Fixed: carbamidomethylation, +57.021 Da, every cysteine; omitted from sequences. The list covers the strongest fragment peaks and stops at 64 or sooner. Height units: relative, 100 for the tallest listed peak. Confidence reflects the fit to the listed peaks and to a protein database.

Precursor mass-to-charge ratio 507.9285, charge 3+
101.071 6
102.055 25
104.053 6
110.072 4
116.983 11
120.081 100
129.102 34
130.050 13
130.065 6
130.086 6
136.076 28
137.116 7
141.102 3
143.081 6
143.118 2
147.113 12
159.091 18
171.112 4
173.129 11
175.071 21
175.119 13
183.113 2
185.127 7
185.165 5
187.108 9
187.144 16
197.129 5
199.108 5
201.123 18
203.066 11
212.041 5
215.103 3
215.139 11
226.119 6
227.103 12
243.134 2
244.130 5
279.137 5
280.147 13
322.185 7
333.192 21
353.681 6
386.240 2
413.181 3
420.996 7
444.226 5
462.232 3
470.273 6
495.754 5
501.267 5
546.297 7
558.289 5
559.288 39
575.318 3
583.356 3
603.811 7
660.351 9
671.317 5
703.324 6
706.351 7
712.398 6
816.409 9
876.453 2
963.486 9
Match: DSLDKSGLFPEWK
Confidence: confident
PTMs: none
Formula: C70H104N16O22
Calculated mass: 1520.7511 Da
Error: +8.2 ppm
Explained intensity: 66%
Bonds covered: 10 of 12
Stretches of unproven order: D1-S2, K5-S6
Fragment assignments: 120.08 imm. F, 559.29 y4, 129.10 y1-H2O, 102.06 imm. E, 175.07 a2, 333.19 y2, 201.12 SL internal, 159.09 imm. W, 280.15 y4++, 147.11 y1, 227.10 PE internal, 173.13 SL-CO internal, 203.07 b2, 963.49 b9, 816.41 b8, 660.35 y11++, 706.35 y5, 603.81 y10++, 546.30 y9++, 703.32 b7, 353.68 y5++, 130.09 y1-NH3, 244.13 DK internal, 444.23 y3-H2O, 199.11 PE-CO internal, 171.11 GL internal, 462.23 y3, 413.18 PEW internal, 386.24 KSGL internal, 876.45 y7, 183.11 SL-H2O internal, 143.12 GL-CO internal

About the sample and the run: Sample source (organism): Homo sapiens. Conditions of this sample: material: breast tumour tissue (FFPE) spiked with super-SILAC mix. The enzyme used for digestion was trypsin. Method used for fragmentation: HCD.